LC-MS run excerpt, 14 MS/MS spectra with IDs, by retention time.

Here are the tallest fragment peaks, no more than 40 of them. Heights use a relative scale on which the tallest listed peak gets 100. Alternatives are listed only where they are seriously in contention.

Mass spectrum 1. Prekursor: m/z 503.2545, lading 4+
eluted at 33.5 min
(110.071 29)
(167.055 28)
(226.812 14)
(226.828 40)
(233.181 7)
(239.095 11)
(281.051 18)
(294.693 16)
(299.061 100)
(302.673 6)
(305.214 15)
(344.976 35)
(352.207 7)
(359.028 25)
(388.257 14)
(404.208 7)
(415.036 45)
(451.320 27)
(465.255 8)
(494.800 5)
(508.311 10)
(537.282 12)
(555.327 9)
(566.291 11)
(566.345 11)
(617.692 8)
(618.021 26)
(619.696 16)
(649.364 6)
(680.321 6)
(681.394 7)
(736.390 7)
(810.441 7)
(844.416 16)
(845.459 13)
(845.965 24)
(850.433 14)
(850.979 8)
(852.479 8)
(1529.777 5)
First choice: (+304.21)-M(+15.99)NFSHGSPEDHK(+304.21)
Chance of being right: 99%
Peak assignments: 110.07 -> immonium H | 451.32 -> y1+ | 294.69 -> y2++ | 305.21 -> tag ion | 537.28 -> y7++ | 566.29 -> b2+ | 465.26 -> y5++ | 736.39 -> b4-CH4SO+ | 404.21 -> y8+++ | 352.21 -> y3++ | 649.36 -> b3-CH4SO+

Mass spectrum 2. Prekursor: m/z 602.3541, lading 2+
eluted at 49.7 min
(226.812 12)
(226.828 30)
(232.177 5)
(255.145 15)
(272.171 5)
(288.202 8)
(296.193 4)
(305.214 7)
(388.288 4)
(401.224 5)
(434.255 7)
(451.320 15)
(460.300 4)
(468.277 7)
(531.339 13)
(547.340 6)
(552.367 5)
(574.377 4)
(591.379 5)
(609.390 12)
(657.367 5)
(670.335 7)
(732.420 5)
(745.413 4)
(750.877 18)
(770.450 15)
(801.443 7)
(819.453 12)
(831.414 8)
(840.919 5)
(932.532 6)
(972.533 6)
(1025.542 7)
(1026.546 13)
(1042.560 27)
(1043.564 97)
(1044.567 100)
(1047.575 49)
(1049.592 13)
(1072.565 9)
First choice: (+304.21)-ELGQSLPR
Chance of being right: 90%
Peak assignments: 255.15 -> y2-NH3+ | 770.45 -> y7+ | 819.45 -> b5+ | 305.21 -> tag ion | 434.26 -> b1+ | 801.44 -> b5-H2O+ | 932.53 -> b6+ | 547.34 -> b2+ | 657.37 -> y6+ | 732.42 -> b4+ | 272.17 -> y2+

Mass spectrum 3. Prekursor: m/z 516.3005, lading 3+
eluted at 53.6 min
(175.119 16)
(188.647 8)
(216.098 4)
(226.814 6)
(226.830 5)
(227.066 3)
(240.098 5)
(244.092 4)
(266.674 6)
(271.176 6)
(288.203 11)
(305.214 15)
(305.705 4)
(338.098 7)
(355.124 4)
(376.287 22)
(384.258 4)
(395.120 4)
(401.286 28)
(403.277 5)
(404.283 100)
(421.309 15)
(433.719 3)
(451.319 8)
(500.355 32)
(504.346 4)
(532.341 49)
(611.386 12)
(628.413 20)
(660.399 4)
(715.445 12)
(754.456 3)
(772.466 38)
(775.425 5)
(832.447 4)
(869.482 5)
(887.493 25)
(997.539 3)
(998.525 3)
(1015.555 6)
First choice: (+304.21)-VQQDGSQVLLR
Chance of being right: 99%
Peak assignments: 404.28 -> b1+ | 532.34 -> b2+ | 772.47 -> y7+ | 500.36 -> y4+ | 401.29 -> y3+ | 887.49 -> y8+ | 376.29 -> a1+ | 628.41 -> y5+ | 175.12 -> y1+ | 305.21 -> tag ion | 715.45 -> y6+ | 611.39 -> y5-NH3+ | 288.20 -> y2+ | 1015.56 -> y9+ | 271.18 -> y2-NH3+ | 869.48 -> y8-H2O+ | 775.43 -> b4+ | 244.09 -> QD internal | 384.26 -> y3-NH3+ | 660.40 -> b3+ | 216.10 -> SQ internal | 832.45 -> b5+ | 504.35 -> a2+ | 998.53 -> y9-NH3+ | 997.54 -> y9-H2O+ | 754.46 -> y7-H2O+

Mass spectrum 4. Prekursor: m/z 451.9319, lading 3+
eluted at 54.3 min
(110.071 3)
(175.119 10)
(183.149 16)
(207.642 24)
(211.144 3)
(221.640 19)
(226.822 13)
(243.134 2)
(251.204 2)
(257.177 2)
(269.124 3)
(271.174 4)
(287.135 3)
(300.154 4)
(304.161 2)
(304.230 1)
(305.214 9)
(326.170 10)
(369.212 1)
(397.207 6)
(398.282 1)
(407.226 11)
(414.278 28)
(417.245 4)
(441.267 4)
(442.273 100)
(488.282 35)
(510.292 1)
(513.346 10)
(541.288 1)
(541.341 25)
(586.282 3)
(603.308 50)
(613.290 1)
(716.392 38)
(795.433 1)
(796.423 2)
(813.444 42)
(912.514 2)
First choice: (+304.21)-HVPLDALER
Chance of being right: 99%
Peak assignments: 442.27 -> b1+ | 603.31 -> y5+ | 813.44 -> y7+ | 716.39 -> y6+ | 488.28 -> y4+ | 414.28 -> a1+ | 541.34 -> b2+ | 221.64 -> b1++ | 183.15 -> PL-CO internal | 407.23 -> y7++ | 175.12 -> y1+ | 513.35 -> a2+ | 326.17 -> PLD internal | 305.21 -> tag ion | 397.21 -> PLDA internal | 300.15 -> LDA internal | 417.25 -> y3+ | 271.17 -> b2++ | 211.14 -> PL internal | 287.14 -> y2-NH3+ | 586.28 -> y5-NH3+ | 110.07 -> immonium H | 796.42 -> y7-NH3+ | 243.13 -> LE internal | 304.16 -> y2+ | 912.51 -> y8+ | 795.43 -> y7-H2O+ | 510.29 -> PLDAL internal

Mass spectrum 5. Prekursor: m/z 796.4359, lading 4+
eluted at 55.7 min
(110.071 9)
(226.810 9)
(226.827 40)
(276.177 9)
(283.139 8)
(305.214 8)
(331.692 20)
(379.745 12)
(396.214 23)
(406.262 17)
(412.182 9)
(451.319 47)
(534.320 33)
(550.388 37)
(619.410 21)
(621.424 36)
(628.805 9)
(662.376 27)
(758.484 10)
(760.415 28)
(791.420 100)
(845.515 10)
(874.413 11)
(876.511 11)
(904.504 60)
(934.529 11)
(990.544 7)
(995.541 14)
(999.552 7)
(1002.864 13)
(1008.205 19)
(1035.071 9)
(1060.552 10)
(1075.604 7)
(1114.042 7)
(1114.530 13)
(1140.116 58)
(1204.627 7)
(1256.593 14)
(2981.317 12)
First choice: (+304.21)-TQQEIPNAETMK(+304.21)QTESHAVK(+304.21)
Chance of being right: 99%
Peak assignments: 791.42 -> b4+ | 904.50 -> b5+ | 1140.12 -> y15++ | 451.32 -> y1+ | 550.39 -> y2+ | 621.42 -> y3+ | 534.32 -> b2+ | 760.42 -> y15+++ | 662.38 -> b3+ | 406.26 -> b1+ | 379.75 -> y4++ | 934.53 -> y11++ | 876.51 -> a5+ | 758.48 -> y4+ | 845.52 -> y5+ | 412.18 -> PNAE internal | 110.07 -> immonium H | 283.14 -> PNA internal | 305.21 -> tag ion | 1075.60 -> y7+ | 990.54 -> b12++

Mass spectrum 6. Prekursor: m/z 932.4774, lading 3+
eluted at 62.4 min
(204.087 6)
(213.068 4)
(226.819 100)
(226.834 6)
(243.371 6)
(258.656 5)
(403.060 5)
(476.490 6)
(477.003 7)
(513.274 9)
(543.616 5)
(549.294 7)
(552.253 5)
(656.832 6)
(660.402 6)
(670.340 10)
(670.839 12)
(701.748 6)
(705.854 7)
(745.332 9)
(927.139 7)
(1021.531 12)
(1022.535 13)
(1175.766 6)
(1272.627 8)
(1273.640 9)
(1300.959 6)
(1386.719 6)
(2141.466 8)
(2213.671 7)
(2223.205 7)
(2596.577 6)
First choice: (+304.21)-QINNHNANEAINHGFALVTEER
Chance of being right: 90%
Peak assignments: 1022.54 -> y9+ 13C | 670.84 -> b9++ 13C | 1021.53 -> y9+ | 670.34 -> b9++ | 513.27 -> b6++ | 1273.64 -> y11+ 13C | 1272.63 -> y11+ | 705.85 -> b10++ | 660.40 -> b3+

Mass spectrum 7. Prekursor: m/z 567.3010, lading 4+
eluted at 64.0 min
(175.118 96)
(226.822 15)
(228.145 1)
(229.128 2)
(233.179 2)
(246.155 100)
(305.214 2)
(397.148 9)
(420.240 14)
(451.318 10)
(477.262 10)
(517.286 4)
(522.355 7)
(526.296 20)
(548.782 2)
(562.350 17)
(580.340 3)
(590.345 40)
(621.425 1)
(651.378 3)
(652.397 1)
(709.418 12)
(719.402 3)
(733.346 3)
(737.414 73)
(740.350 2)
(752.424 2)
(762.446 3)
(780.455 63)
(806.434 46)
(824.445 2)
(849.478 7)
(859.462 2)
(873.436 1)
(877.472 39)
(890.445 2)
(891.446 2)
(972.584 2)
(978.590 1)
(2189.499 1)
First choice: (+304.21)-AGFATSQEAYDEAVAK(+304.21)
Chance of being right: 90%
Peak assignments: 451.32 -> y1+ | 522.36 -> y2+ | 580.34 -> b3+ | 651.38 -> b4+ | 305.21 -> tag ion | 752.42 -> b5+ | 621.43 -> y3+

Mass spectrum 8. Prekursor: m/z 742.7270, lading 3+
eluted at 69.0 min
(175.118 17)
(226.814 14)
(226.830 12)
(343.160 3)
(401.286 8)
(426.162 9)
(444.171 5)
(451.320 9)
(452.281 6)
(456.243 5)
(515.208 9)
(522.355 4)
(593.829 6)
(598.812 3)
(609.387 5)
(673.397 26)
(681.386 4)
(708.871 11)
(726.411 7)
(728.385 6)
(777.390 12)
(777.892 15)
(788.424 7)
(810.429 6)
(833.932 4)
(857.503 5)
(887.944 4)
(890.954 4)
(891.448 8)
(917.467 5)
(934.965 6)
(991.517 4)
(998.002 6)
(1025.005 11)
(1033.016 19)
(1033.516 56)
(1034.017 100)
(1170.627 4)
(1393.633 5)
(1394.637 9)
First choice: (+304.21)-FAGTETERLEDLNSLAR
Chance of being right: 99%
Peak assignments: 673.40 -> y6+ | 175.12 -> y1+ | 777.89 -> b11++ 13C | 777.39 -> b11++ | 708.87 -> y12++ | 891.45 -> b13++ 13C | 788.42 -> y7+ | 593.83 -> y10++ | 810.43 -> b5+ | 452.28 -> b1+ | 917.47 -> y8+ | 681.39 -> b4+ | 887.94 -> y16++ | 833.93 -> b12++ | 890.95 -> b13++ | 598.81 -> b8++ | 343.16 -> DLN internal

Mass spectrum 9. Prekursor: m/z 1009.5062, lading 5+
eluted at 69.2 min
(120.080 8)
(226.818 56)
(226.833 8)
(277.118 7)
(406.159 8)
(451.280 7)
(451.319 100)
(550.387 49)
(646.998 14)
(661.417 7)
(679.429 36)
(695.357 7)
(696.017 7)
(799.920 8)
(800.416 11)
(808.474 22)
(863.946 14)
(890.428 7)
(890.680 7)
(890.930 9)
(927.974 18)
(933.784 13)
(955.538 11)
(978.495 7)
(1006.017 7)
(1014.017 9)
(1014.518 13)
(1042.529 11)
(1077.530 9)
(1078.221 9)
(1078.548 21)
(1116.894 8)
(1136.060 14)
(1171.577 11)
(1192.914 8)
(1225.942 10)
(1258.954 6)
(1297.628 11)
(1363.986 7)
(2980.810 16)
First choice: (+304.21)-LM(+15.99)EIAQQQHAQQQTAGADASANNAK(+304.21)DDDVVDAEFEEVK(+304.21)
Chance of being right: 90%
Peak assignments: 451.32 -> y1+ | 550.39 -> y2+ | 679.43 -> y3+ | 808.47 -> y4+ | 927.97 -> b13++ | 863.95 -> b12++ | 1014.52 -> b15++ 13C | 1042.53 -> b16++ | 800.42 -> b11++ 13C | 955.54 -> y5+ | 1014.02 -> b15++ | 799.92 -> b11++ | 406.16 -> EFE internal | 120.08 -> immonium F | 978.50 -> b14++ | 277.12 -> EF internal | 661.42 -> y3-H2O+

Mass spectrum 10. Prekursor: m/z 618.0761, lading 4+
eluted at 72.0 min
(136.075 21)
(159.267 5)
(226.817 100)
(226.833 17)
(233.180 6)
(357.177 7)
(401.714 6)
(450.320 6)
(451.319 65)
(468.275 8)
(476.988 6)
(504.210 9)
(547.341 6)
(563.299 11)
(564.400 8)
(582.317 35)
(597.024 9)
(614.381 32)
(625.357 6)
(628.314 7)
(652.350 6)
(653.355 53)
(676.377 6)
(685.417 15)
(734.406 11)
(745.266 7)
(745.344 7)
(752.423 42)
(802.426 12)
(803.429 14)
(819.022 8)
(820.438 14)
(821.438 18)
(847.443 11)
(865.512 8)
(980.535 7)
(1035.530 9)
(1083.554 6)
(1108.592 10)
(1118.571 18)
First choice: (+304.21)-YNAVIDQM(+15.99)LEEGTAYK(+304.21)
Chance of being right: 99%
Peak assignments: 451.32 -> y1+ | 653.36 -> b3+ | 752.42 -> b4+ | 582.32 -> b2+ | 614.38 -> y2+ | 136.08 -> immonium Y | 685.42 -> y3+ | 734.41 -> b4-H2O+ | 1108.59 -> b7+ | 504.21 -> IDQM(+15.99) internal | 865.51 -> b5+ | 468.28 -> b1+ | 980.54 -> b6+ | 357.18 -> IDQ internal | 625.36 -> a3+ | 1083.55 -> y7-H2O+

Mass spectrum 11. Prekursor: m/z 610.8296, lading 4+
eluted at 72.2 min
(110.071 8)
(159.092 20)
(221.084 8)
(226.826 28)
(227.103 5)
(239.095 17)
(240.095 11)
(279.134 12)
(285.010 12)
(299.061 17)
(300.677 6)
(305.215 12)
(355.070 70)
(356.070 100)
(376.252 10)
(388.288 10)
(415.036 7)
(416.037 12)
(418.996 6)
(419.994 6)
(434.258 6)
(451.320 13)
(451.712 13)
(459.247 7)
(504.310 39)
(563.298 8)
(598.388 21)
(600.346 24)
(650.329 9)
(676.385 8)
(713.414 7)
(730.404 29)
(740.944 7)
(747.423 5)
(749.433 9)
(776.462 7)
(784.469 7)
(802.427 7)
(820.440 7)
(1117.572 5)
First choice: (+304.21)-EESHDIK(+304.21)EDFSNLIR
Chance of being right: 90%
Peak assignments: 451.71 -> b5++ | 305.22 -> tag ion | 650.33 -> b3+ | 749.43 -> y6+ | 563.30 -> b2+ | 110.07 -> immonium H | 713.41 -> y9++ | 434.26 -> b1+

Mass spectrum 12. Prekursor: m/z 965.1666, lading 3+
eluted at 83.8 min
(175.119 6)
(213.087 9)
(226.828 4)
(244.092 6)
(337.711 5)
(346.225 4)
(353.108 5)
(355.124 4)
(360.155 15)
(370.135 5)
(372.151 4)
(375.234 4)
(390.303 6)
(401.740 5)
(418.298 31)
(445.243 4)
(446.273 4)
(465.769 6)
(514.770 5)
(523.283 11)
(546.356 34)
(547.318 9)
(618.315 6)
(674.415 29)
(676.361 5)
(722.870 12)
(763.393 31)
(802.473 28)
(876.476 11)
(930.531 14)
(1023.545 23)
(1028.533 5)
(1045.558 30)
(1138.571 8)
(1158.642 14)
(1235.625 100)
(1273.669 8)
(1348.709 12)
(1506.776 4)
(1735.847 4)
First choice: (+304.21)-IQQQQDIDNGTLPDFISETASIR
Chance of being right: 99%
Peak assignments: 1235.63 -> y11+ | 546.36 -> b2+ | 763.39 -> y7+ | 418.30 -> b1+ | 1045.56 -> b6+ | 674.42 -> b3+ | 802.47 -> b4+ | 1023.55 -> y9+ | 360.16 -> PDF internal | 930.53 -> b5+ | 1158.64 -> b7+ | 1348.71 -> y12+ | 876.48 -> y8+ | 547.32 -> y5+ | 213.09 -> PD internal | 1138.57 -> y10+ | 1273.67 -> b8+ | 175.12 -> y1+ | 244.09 -> QD internal | 618.32 -> y11++ | 390.30 -> a1+ | 676.36 -> y6+ | 1028.53 -> b6-NH3+ | 375.23 -> y3+ | 1506.78 -> y14+ | 446.27 -> y4+ | 1735.85 -> y16+ | 372.15 -> QQD internal

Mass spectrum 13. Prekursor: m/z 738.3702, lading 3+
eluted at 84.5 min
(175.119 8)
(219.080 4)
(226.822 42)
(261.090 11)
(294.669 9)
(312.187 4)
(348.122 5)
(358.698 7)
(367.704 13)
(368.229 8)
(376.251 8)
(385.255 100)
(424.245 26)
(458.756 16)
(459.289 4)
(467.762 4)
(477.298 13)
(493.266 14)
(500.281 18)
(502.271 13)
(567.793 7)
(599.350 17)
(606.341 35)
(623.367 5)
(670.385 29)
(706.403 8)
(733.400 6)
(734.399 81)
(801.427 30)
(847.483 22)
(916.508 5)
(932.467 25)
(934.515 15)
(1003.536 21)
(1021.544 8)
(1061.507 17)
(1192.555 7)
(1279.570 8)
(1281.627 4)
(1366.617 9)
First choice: (+304.21)-ATEQLSSMEMMAVDPLR
Chance of being right: 99%
Peak assignments: 385.26 -> y3+ | 734.40 -> b4+ | 606.34 -> b3+ | 801.43 -> y7+ | 670.39 -> y6+ | 932.47 -> y8+ | 847.48 -> b5+ | 1003.54 -> b7-H2O+ | 500.28 -> y4+ | 599.35 -> y5+ | 1061.51 -> y9+ | 934.52 -> b6+ | 477.30 -> b2+ | 261.09 -> ME internal | 1366.62 -> y12+ | 376.25 -> b1+ | 1021.54 -> b7+ | 175.12 -> y1+ | 368.23 -> y3-NH3+ | 1279.57 -> y11+ | 706.40 -> a4+ | 1192.56 -> y10+ | 916.51 -> b6-H2O+ | 348.12 -> SME internal | 459.29 -> b2-H2O+ | 219.08 -> SM internal | 1281.63 -> b9+

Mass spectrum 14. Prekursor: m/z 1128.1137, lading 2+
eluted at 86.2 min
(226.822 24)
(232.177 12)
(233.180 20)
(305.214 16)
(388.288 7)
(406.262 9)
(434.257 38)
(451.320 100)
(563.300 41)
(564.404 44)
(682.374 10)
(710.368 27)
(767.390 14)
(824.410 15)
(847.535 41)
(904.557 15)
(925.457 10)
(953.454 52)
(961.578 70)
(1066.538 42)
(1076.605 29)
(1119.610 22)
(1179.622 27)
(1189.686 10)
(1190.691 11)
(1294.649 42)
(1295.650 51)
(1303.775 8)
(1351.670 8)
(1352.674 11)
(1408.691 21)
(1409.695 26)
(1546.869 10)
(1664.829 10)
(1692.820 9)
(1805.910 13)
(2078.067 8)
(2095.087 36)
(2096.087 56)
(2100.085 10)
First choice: (+304.21)-EEFGGELIDGGPWLK(+304.21)
Chance of being right: 99%
Peak assignments: 451.32 -> y1+ | 961.58 -> y6+ | 953.45 -> b6+ | 1295.65 -> b9+ 13C | 564.40 -> y2+ | 1294.65 -> b9+ | 1066.54 -> b7+ | 847.54 -> y4+ | 563.30 -> b2+ | 434.26 -> b1+ | 1076.61 -> y7+ | 710.37 -> b3+ | 1179.62 -> b8+ | 1409.70 -> b11+ 13C | 1119.61 -> p-NH3++ | 1408.69 -> b11+ | 305.21 -> tag ion | 904.56 -> y5+ | 824.41 -> b5+ | 767.39 -> b4+ | 1190.69 -> y8+ 13C | 1352.67 -> b10+ 13C | 1189.69 -> y8+ | 925.46 -> a6+ | 682.37 -> a3+ | 406.26 -> a1+ | 1351.67 -> b10+

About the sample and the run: Digestion of the proteins employed trypsin. The peptides were measured on Orbitrap Fusion Lumos.